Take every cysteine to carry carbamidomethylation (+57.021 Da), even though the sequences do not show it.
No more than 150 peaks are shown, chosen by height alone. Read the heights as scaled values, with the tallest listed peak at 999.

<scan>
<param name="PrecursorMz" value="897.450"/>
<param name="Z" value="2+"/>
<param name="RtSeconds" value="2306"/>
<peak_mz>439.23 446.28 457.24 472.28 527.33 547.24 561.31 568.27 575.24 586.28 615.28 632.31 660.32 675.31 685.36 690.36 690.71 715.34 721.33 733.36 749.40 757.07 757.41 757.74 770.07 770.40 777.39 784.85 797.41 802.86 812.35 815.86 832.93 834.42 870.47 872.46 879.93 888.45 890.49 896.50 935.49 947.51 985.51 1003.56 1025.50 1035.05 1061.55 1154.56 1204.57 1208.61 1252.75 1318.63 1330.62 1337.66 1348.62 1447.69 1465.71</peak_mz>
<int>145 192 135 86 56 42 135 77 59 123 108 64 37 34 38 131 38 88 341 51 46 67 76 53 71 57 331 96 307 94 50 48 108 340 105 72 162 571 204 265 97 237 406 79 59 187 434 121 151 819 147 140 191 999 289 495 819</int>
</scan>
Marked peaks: 446.28 is y3+, 561.31 is y4+, 721.33 is y5+, 834.42 is y6+, 947.51 is y7+, 1061.55 is y8+, 1208.61 is y9+, 1337.66 is y10+, 1465.71 is y11+, 797.41 is y12++, 832.93 is y13++, 457.24 is b4+, 586.28 is b5+, 733.36 is b6+, 1348.62 is b11+, 660.32 is y10-H2O++, 1447.69 is y11-H2O+, 439.23 is b4-H2O+, 568.27 is b5-H2O+, 715.34 is b6-H2O+, 1330.62 is b11-H2O+, 888.45 is p-H2O++
Shortlist: {"EAKQEFNLLCDWIK": "99%"}
Share of listed intensity explained: 64%; Neutral mass: 1792.885 Da; Residues the ladder does not order: W12-K14

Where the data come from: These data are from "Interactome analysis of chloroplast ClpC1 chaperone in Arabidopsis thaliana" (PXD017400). Source organism: Arabidopsis thaliana. Sample conditions: material: rosette leaf, StrepTactin affinity eluate. Peptides were generated by digestion with trypsin. Data were collected on Q Exactive.